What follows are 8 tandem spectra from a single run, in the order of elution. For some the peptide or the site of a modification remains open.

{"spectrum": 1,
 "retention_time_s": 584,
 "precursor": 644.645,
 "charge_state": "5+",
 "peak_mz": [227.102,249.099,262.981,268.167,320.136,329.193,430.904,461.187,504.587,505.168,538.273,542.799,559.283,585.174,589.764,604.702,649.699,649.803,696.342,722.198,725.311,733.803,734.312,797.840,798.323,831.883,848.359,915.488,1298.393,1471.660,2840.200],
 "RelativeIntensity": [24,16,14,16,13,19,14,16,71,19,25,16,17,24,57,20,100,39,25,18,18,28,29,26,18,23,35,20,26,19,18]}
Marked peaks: y3 +GPR = 329.19 | y5 +TE = 559.28 | y6 +H = 696.34 | y10^2+ = 589.76 | y12^2+ +C[Carbamidomethyl]Q = 733.80 | y14^2+ +GA = 797.84 | y15^2+ +T = 848.36 | b9^2+ = 505.17 | b10^2+ +C[Carbamidomethyl] = 585.17 | b11 +E = 1298.39 | b11^2+ = 649.70 | internal EP = 227.10
Proposed peptides: {"C[Pyro-carbamidomethyl]SC[Carbamidomethyl]HGHSEAC[Carbamidomethyl]EPETGAC[Carbamidomethyl]QGC[Carbamidomethyl]QHHTEGPR": "35%", "something else": "65%"}
Observed mass: 3218.189 Da

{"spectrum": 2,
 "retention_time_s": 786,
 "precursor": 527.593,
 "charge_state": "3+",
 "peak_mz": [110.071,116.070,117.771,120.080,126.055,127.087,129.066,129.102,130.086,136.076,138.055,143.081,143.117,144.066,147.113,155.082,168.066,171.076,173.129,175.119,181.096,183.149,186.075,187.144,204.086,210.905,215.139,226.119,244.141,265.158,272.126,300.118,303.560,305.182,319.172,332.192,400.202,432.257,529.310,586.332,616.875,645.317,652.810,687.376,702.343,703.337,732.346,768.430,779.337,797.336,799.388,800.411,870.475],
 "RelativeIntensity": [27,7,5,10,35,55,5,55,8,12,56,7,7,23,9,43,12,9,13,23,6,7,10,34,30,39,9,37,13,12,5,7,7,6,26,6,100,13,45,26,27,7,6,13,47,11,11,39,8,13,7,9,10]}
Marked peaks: y1 +R = 175.12 | y3 +GS = 319.17 | y4 +I = 432.26 | y5 +P = 529.31 | y5^2+ = 265.16 | y6 +G = 586.33 | y7 +T = 687.38 | b2 +GP = 155.08 | b10 = 797.34 | y2-H2O = 244.14 | b10-H2O = 779.34 | a2 = 127.09 | internal AGP = 226.12 | internal P[Oxidation]GE = 300.12
Proposed peptides: {"GPP[Oxidation]GESGAAGPTGPIGSR": "35%", "something else": "65%"}
Observed mass: 1579.757 Da

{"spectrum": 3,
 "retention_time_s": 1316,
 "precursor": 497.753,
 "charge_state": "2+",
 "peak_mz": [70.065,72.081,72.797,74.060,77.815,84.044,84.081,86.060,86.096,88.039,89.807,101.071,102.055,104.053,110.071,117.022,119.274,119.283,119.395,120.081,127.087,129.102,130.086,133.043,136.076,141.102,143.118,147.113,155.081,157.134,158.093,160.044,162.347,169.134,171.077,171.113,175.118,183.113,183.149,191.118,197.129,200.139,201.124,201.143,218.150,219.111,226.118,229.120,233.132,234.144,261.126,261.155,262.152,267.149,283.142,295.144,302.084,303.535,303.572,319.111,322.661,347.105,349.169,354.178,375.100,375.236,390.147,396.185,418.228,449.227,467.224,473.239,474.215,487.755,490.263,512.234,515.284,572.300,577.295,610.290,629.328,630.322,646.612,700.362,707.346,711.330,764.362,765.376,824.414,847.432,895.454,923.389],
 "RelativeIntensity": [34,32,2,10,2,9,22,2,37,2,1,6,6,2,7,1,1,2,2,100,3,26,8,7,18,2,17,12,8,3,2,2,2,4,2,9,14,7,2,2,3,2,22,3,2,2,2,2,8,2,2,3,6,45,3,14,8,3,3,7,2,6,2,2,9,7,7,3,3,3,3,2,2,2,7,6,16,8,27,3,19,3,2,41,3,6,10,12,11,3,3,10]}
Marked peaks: y1 +K = 147.11 | y2 +S = 234.14 | y4 +P[Oxidation]A = 418.23 | y5 +P = 515.28 | y6 +G = 572.30 | y7 +G = 629.33 | y8 +A = 700.36 | y9 +F = 847.43 | b2 +FF = 295.14 | y1-H2O = 129.10 | y1-NH3 = 130.09 | a2 = 267.15 | internal AGGP = 283.14 | immonium P = 70.07 | immonium K-NH3 = 84.08 | immonium F = 120.08
Proposed peptides: {"FFAGGPP[Oxidation]ASK": "70%", "something else": "30%"}
Observed mass: 993.491 Da

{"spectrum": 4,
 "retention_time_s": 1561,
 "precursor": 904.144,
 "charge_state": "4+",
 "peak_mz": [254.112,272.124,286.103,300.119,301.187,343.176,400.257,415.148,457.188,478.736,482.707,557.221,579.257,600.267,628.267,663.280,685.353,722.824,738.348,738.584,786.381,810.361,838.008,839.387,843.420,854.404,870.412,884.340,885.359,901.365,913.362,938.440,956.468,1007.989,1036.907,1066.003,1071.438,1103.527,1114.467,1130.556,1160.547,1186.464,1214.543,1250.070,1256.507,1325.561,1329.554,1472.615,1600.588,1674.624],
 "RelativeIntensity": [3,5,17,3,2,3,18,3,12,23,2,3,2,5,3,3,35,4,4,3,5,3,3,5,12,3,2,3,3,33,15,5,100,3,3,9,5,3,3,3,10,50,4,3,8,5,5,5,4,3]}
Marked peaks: y3 +GPK = 301.19 | y4 +V = 400.26 | y7 +P[Oxidation]GD = 685.35 | y7^2+ = 343.18 | y9 +GT = 843.42 | y10 +P[Oxidation] = 956.47 | y10^2+ = 478.74 | y11 +F = 1103.53 | y12 +G = 1160.55 | y25^2+ = 1214.54 | b6 = 600.27 | b9 +DGE = 901.37 | b11 +P[Oxidation]G = 1071.44 | b12 +D = 1186.46 | b16 = 1600.59 | b27^2+ = 1329.55 | y10-H2O = 938.44 | b9-NH3 = 884.34 | internal GTP[Oxidation]-H2O = 254.11 | internal GTP[Oxidation] = 272.12 | internal P[Oxidation]GD = 286.10 | internal GEP[Oxidation] = 300.12 | internal DGEP[Oxidation] = 415.15 | internal P[Oxidation]GTP[Oxidation]GD = 557.22 | internal P[Oxidation]GRDGE = 628.27
Proposed peptides: {"DGTP[Oxidation]GRDGEP[Oxidation]GDP[Oxidation]GEDGKP[Oxidation]GDTGPQGFP[Oxidation]GTP[Oxidation]GDVGPK": "30%", "something else": "70%"}
Observed mass: 3612.547 Da

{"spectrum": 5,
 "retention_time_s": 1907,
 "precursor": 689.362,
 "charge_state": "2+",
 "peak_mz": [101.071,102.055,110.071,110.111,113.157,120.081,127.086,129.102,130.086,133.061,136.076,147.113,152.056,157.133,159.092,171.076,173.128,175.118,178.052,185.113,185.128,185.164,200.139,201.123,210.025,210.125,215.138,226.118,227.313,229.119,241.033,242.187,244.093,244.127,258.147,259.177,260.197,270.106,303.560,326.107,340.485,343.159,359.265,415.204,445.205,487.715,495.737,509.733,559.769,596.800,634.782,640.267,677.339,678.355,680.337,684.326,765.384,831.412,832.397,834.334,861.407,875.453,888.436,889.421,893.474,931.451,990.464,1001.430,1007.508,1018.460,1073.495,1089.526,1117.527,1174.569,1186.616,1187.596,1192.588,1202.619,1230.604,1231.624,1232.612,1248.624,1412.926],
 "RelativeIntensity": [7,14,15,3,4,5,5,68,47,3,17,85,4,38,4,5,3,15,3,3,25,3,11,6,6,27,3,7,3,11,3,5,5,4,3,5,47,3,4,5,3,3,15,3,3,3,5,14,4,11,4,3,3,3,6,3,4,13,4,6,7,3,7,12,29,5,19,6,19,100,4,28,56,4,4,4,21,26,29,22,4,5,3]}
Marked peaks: y1 +K = 147.11 | y2 +I = 260.20 | y5 +QEC[Carbamidomethyl] = 677.34 | y10 = 1248.62 | b2 +KE = 258.15 | b9 = 1117.53 | b10 +I = 1230.60 | y1-H2O = 129.10 | y1-NH3 = 130.09 | y2-H2O = 242.19 | a9 = 1089.53 | a10 = 1202.62 | p-NH3^2+ = 680.34 | immonium Q = 101.07 | immonium E = 102.06
Proposed peptides: {"KELDTIQEC[Carbamidomethyl]IK selected as M+1": "90%"}
Organism: Homo sapiens
Observed mass: 1376.709 Da (M+1 peak)

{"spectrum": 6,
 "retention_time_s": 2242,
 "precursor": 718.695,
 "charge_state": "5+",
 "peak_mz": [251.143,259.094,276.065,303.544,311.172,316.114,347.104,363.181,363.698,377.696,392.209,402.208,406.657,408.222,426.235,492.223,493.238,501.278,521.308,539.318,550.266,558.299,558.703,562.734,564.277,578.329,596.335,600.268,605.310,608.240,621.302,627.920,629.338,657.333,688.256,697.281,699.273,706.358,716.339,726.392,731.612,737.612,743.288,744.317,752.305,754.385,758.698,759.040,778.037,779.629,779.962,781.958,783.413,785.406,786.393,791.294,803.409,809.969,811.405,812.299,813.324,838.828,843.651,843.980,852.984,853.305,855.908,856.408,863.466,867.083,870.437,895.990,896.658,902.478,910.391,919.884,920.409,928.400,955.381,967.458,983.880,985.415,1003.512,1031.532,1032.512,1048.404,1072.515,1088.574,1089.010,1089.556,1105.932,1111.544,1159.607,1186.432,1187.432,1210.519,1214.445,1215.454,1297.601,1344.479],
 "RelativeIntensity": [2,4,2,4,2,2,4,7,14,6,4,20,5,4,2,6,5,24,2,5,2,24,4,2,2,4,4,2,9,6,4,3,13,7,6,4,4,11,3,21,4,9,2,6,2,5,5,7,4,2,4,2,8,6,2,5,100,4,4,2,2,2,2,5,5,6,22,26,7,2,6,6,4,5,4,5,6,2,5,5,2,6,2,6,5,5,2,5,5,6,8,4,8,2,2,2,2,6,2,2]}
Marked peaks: y3 +GMR = 363.18 | y4 +E = 492.22 | y5 +I = 605.31 | y6 +T = 706.36 | y7 +P = 803.41 | y7^2+ = 402.21 | y8 +V = 902.48 | y9 +E = 1031.53 | y18^2+ = 985.42 | b6 = 697.28 | b7 +D = 812.30 | b7^2+ = 406.66 | b10^2+ +GSC[Carbamidomethyl] = 558.70 | b11 +V = 1215.45 | b11^2+ = 608.24 | b12^2+ +C[Carbamidomethyl] = 688.26 | b13^2+ +K = 752.31 | b17^2+ = 955.38 | b18^2+ +G = 983.88 | b19^2+ +E = 1048.40 | b19^3+ = 699.27 | b20^2+ +D = 1105.93 | b20^3+ = 737.61 | b22^2+ +C[Carbamidomethyl]G = 1214.45 | b22^3+ = 809.97 | b23^3+ +E = 852.98 | b24^3+ +E = 895.99 | y7-H2O = 785.41 | y7-NH3 = 786.39 | b13-H2O^2+ = 743.29 | internal EE = 259.09 | internal DC[Carbamidomethyl] = 276.07 | internal GEE = 316.11 | internal GEC[Carbamidomethyl] = 347.10
Proposed peptides: {"GRGEC[Carbamidomethyl]HDGSC[Carbamidomethyl]VC[Carbamidomethyl]KDGYAGEDC[Carbamidomethyl]GEEVPTIEGMR selected as M+2": "99%"}
Organism: Homo sapiens
Observed mass: 3588.439 Da (M+2 peak)

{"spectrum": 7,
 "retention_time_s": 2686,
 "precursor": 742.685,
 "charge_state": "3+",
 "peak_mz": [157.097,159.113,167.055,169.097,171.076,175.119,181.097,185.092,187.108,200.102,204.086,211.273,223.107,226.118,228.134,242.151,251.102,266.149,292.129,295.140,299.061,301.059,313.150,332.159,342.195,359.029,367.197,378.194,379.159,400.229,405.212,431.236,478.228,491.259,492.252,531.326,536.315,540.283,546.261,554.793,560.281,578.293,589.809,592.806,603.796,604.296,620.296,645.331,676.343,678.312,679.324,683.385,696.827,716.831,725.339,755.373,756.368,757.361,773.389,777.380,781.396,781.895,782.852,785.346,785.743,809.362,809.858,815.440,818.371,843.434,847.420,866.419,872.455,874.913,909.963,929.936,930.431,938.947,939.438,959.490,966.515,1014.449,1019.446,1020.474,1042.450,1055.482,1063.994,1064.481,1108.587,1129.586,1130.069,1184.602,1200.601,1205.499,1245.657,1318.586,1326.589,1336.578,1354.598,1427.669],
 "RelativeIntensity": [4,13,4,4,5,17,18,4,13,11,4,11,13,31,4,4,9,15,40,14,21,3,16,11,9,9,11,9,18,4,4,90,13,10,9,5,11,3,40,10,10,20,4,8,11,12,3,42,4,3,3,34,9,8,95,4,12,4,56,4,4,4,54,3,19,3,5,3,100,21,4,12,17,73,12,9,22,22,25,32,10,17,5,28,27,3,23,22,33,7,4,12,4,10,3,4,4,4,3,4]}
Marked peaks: y1 +R = 175.12 | y4 +GQA = 431.24 | y5 +D = 546.26 | y6 +V = 645.33 | y7 +Q = 773.39 | y8 +V = 872.46 | y9 +S = 959.49 | y11 +PQ = 1184.60 | y11^2+ = 592.81 | y13^2+ +GE[Cation:Na] = 696.83 | y14^2+ +G = 725.34 | y15^2+ +D = 782.85 | y16^2+ +A = 818.37 | y17^2+ +L = 874.91 | y18^2+ +Q = 938.95 | y19^2+ +Y = 1020.47 | y20^2+ +S = 1063.99 | b2 +VS = 187.11 | b4 +YQ = 478.23 | b7 +LAD = 777.38 | b10 +GGE[Cation:Na] = 1042.45 | b13 +PQS = 1354.60 | y7-H2O = 755.37 | y7-NH3 = 756.37 | y7-H2O^2+ = 378.19 | y14-NH3^2+ = 716.83 | y16-H2O^2+ = 809.36 | y16-NH3^2+ = 809.86 | y18-H2O^2+ = 929.94 | y18-NH3^2+ = 930.43 | y20-NH3^2+ = 1055.48 | b2-H2O = 169.10 | b3-H2O = 332.16 | b13-H2O = 1336.58 | a2 = 159.11 | a10 = 1014.45 | a13 = 1326.59 | internal QA = 200.10 | internal SY-CO = 223.11 | internal PQ = 226.12 | internal VQ = 228.13 | internal QL = 242.15 | internal SY = 251.10 | internal YQ = 292.13 | internal PQS-H2O = 295.14 | internal PQS = 313.15 | internal SYQ = 379.16 | internal YQL = 405.21
Proposed peptides: {"VSYQLADGGEPQSVQVDGQAR and a sodium ion in place of a proton (+21.982 Da), position not fixed by the fragments": "90%"}
Organism: Homo sapiens
Observed mass: 2225.033 Da

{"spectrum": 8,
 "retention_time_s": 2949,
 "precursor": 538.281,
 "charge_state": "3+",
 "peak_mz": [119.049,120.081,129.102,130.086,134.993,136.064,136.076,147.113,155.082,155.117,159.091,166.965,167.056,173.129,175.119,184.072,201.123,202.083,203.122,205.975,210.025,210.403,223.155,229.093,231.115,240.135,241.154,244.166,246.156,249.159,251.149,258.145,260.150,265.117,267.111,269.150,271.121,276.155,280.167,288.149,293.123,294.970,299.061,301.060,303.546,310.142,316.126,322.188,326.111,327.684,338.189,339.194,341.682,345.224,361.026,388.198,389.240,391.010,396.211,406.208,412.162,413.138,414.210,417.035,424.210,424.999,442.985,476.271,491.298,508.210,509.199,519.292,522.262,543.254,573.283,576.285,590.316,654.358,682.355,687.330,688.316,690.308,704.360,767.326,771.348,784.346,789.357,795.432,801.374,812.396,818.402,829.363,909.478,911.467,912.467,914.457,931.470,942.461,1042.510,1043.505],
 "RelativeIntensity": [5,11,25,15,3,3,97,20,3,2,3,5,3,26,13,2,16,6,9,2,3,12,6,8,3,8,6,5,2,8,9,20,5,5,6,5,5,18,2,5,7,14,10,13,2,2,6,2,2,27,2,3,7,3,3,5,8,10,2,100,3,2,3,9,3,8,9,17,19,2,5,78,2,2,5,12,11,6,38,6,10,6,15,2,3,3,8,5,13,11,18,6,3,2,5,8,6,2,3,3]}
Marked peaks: y1 +K = 147.11 | y2 +E = 276.16 | y3 +I = 389.24 | y4 +S = 476.27 | y5 +N = 590.32 | y6 +N = 704.36 | y7 +N = 818.40 | b2 +[Delta:H(2)C(2)]-LE = 269.15 | b3 +H = 406.21 | b4 +L = 519.29 | b4^2+ = 260.15 | b5 +Y = 682.36 | b5^2+ = 341.68 | b6 +L = 795.43 | b7 +N = 909.48 | y1-H2O = 129.10 | y1-NH3 = 130.09 | y2-H2O = 258.15 | y5-NH3 = 573.28 | y6-NH3 = 687.33 | y7-NH3 = 801.37 | y8-NH3 = 914.46 | b3-H2O = 388.20 | a2 = 241.15 | a4 = 491.30 | a5 = 654.36 | internal SI-CO = 173.13 | internal NS-H2O = 184.07 | internal SI = 201.12 | internal NS = 202.08 | internal HL-CO = 223.16 | internal NN = 229.09 | internal HL = 251.15 | internal EH = 267.11 | internal NNS = 316.13 | internal EHLY = 543.25 | immonium Y = 136.08
Proposed peptides: {"[Delta:H(2)C(2)]-LEHLYLNNNSIEK": "90%"}
Organism: Homo sapiens
Observed mass: 1611.821 Da

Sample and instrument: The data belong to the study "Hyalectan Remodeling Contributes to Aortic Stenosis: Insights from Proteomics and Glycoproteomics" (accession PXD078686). Taxonomy: Homo sapiens. The proteins were cleaved with trypsin. Spectra from Q Exactive HF, fragmentation method HCD.